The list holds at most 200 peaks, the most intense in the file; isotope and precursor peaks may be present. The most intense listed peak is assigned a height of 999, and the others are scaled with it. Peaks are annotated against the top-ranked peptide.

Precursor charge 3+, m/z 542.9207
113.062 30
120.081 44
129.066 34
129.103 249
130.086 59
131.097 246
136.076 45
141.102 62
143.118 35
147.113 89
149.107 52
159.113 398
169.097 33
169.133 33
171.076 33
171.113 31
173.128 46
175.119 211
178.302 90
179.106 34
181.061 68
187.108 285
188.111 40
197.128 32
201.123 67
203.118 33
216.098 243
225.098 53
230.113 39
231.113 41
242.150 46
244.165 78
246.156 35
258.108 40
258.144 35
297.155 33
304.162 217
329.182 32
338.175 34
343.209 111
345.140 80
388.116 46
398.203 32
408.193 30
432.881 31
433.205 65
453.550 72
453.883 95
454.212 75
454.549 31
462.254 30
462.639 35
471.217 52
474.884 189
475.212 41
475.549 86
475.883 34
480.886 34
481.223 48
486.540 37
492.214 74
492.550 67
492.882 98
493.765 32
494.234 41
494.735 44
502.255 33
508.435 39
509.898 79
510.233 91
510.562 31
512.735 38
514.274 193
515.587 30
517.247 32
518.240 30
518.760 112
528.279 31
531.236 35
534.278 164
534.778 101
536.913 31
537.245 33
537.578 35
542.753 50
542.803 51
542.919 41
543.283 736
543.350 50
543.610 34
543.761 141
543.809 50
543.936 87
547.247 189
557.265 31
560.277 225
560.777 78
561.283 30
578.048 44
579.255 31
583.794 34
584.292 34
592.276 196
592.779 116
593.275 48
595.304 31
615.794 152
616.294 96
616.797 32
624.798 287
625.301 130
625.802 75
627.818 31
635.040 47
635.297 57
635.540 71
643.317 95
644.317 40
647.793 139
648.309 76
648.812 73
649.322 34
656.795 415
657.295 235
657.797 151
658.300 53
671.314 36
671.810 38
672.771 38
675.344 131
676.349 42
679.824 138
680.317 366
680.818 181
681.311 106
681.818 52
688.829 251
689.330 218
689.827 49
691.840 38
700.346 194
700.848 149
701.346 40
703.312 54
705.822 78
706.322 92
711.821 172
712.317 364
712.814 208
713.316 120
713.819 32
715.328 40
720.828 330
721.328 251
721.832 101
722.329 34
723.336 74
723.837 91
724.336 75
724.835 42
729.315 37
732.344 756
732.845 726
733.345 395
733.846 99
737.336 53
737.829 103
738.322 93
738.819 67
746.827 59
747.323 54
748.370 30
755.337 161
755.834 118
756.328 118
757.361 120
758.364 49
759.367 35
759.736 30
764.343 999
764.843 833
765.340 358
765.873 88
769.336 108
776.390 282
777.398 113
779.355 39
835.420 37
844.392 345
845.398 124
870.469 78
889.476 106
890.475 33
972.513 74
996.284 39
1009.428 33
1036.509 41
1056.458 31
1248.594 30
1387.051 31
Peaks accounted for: 175.119 is y1 +R, 304.162 is y2 +E, 433.205 is y3 +E, 547.247 is y4 +N, 675.344 is y5 +K, 338.175 is y5^2+, 776.390 is y6 +T, 889.476 is y7 +I, 1036.509 is y8 +M(+15.99), 518.760 is y8^2+, 592.276 is y9^2+ +M(+15.99), 656.795 is y10^2+ +E, 720.828 is y11^2+ +Q, 480.886 is y11^3+, 764.343 is y12^2+ +S, 509.898 is y12^3+, 187.108 is b2 +VS, 972.513 is y8-64, 560.277 is y9-64^2+, 1248.594 is y10-64, 624.798 is y10-64^2+, 647.793 is y10-18^2+, 688.829 is y11-64^2+, 711.821 is y11-18^2+, 712.317 is y11-17^2+, 732.344 is y12-64^2+, 755.337 is y12-18^2+, 169.097 is b2-18, 297.155 is b3-18, 159.113 is a2, 536.913 is prec-18^3+, 537.245 is prec-17^3+, 542.919 is prec^3+, 345.140 is int SQE, 188.111 is b2 isotope, 481.223 is y11^3+ isotope, 510.233 is y12^3+ isotope, 510.562 is y12^3+ 2nd isotope, 537.578 is prec-17^3+ isotope, 560.777 is y9-64^2+ isotope, 561.283 is y9-64^2+ 2nd isotope, 592.779 is y9^2+ isotope, 593.275 is y9^2+ 2nd isotope, 625.301 is y10-64^2+ isotope, 625.802 is y10-64^2+ 2nd isotope, 657.295 is y10^2+ isotope, 657.797 is y10^2+ 2nd isotope, 658.300 is y10^2+ 3rd isotope, 676.349 is y5 isotope, 689.330 is y11-64^2+ isotope, 689.827 is y11-64^2+ 2nd isotope, 712.814 is y11-17^2+ isotope, 713.316 is y11-17^2+ 2nd isotope, 713.819 is y11-17^2+ 3rd isotope, 721.328 is y11^2+ isotope, 721.832 is y11^2+ 2nd isotope, 722.329 is y11^2+ 3rd isotope, 732.845 is y12-64^2+ isotope, 733.345 is y12-64^2+ 2nd isotope, 733.846 is y12-64^2+ 3rd isotope, 755.834 is y12-18^2+ isotope, 756.328 is y12-18^2+ 2nd isotope, 764.843 is y12^2+ isotope, 765.340 is y12^2+ 2nd isotope, 777.398 is y6 isotope, 890.475 is y7 isotope
Ranking:
#1 VSQEM(+15.99)M(+15.99)ITKNEER [99%]
Modifications: oxidation on M5 and oxidation on M6; Chemical formula: C64H111N19O26S2; Precursor mass error: +0.8 ppm; Matched intensity: 54%; Bond coverage: 12 of 12; Protein: Peroxisomal membrane protein PEX14 (PEX14, Q9FXT6); Location: 227-239; Residues the ladder does not order: none

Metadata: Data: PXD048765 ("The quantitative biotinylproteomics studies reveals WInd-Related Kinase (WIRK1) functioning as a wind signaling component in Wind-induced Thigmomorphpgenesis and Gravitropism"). The sample material stems from Arabidopsis thaliana. Sample conditions: material: aerial parts; treatment: wind 4 m/s for 5 min; genotype: MKK1-TurboID transgenic. Source instrument: Orbitrap Fusion Lumos.